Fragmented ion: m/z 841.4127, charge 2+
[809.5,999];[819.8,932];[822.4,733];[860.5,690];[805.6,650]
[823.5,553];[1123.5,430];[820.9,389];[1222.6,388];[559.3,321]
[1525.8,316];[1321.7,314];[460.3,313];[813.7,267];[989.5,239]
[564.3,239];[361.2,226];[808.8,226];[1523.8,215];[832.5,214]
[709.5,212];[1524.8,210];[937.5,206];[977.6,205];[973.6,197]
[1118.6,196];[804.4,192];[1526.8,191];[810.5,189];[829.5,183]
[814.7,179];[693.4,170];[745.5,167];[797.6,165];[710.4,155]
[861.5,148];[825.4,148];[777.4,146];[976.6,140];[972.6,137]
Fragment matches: y5+ at 564.3; y6+ +E at 693.4; y7+ +E at 822.4; y8+ +D at 937.5; y9+ +W at 1123.5; y10+ +V at 1222.6; y11+ +V at 1321.7; b1+ +[+229.1629]-M at 361.2; b2+ +V at 460.3; b3+ +V at 559.3; b4+ +W at 745.5; b5+ +D at 860.5; b6+ +E at 989.5; b7+ +E at 1118.6; y7-H2O+ at 804.4; b5+ M+1 at 861.5
Peptide call: [+229.1629]-MVVWDEEGFQGR, secure
PTMs: a TMT 6/10/11-plex tag on the N-terminus | Mass error: -1.4 ppm | Bond coverage: 7 of 11 | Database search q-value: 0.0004 | Protein match: Beta-crystallin A4 (Cryba4, Q9JJV0)

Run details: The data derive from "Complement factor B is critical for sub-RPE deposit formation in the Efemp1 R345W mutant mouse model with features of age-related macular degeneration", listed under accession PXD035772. Organism of origin: Mus musculus. Protease used: trypsin. Mass spectrometer Orbitrap Fusion Lumos, fragmentation CID. Fragment masses are of low resolution, good to about 0.5 m/z.